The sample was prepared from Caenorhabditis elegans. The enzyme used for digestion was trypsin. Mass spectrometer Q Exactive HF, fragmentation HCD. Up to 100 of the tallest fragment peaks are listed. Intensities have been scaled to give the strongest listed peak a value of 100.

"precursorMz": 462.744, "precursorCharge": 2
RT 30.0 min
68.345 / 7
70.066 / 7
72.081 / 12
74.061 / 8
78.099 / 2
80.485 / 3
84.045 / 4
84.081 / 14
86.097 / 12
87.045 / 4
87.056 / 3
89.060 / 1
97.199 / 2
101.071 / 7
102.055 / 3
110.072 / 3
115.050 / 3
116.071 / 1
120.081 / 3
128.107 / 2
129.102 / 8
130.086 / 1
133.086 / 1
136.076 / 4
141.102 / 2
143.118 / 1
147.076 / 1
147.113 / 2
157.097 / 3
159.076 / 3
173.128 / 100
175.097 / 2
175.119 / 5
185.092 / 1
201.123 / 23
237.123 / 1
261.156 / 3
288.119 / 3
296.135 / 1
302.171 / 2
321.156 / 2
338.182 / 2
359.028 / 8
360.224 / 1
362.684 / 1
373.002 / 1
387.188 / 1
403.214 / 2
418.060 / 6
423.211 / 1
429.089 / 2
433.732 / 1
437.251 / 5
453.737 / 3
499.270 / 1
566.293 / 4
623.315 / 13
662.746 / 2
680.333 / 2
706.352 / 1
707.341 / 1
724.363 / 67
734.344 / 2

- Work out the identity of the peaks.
  175.119: y1
338.182: y2
437.251: y3
566.293: y4
623.315: y5
724.363: y6
362.684: y6(2+)
201.123: b2
302.171: b3
321.156: y2-NH3
706.352: y6-H2O
707.341: y6-NH3
403.214: y7-H2O(2+)
74.061: a1
173.128: a2
453.737: parent-H2O(2+)
159.076: TG internal
288.119: TGE internal
387.188: VTGE internal
72.081: V immonium
84.045: E-H2O immonium
102.055: E immonium
136.076: Y immonium

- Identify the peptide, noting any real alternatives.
  TVTGEVYR
Confidence in the match: almost certain, 99%

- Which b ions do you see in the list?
  b2 and b3.

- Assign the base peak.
  The peak at m/z 173.128 is a2: the first 2 residues (TV), charge 1+, minus CO.